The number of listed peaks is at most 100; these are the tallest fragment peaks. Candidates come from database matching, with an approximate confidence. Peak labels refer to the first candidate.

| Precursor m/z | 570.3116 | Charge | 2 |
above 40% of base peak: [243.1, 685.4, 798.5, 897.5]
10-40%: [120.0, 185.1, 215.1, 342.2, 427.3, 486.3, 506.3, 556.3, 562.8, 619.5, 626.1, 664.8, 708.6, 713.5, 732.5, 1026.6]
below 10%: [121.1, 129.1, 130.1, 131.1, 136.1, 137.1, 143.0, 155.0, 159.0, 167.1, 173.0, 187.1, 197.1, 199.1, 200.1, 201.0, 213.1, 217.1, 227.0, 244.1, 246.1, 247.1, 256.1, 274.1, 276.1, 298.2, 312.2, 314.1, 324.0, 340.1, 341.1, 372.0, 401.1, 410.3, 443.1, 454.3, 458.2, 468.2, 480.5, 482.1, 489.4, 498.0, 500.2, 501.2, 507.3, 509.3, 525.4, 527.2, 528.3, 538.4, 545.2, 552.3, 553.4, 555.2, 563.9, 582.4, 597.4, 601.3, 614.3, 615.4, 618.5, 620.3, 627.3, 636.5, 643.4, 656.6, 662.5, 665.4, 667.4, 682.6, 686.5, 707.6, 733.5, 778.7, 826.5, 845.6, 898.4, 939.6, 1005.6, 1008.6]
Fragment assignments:
y1 +R[+10.0083]: 185.1
y2 +L: 298.2
y3 +E: 427.3
y4 +E: 556.3
y5 +E: 685.4
y6 +L: 798.5
y7 +V: 897.5
y8 +E: 1026.6
b2 +IE: 243.1
b3 +V: 342.2
b6 +LEE: 713.5
y1-H2O: 167.1
y3-NH3: 410.3
y4-H2O: 538.4
y5-H2O: 667.4
y8-H2O: 1008.6
a2: 215.1
y5 iso1: 686.5
y7 iso1: 898.4
Peptide candidates:
* IEVLEEELR[+10.0083] (high)
Modified residues: a heavy SILAC label on R9 | Formula: C43[13C]6H84N8[15N]4O18 | Monoisotopic mass: 1138.6109 Da | Mass error: -2.0 ppm | Cleavages seen: 8 of 8 | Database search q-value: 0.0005 | Measured neutral mass: 1138.609 Da | Residues whose order the peaks leave open: none

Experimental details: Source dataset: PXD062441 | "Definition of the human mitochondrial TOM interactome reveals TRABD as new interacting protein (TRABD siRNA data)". Sample: Homo sapiens. The sample: strain: HEK293 Flp-In T-REx; material: whole cell lysate; medium: SILAC DMEM high glucose with 10% dialyzed FBS; time: 72 h after siRNA transfection; silac mix: TRABD siRNA versus non-targeting siRNA. The sample was digested using trypsin. Fragmentation: HCD; instrument: Orbitrap Ascend. Low-resolution MS/MS; allow 0.5 m/z on fragment masses.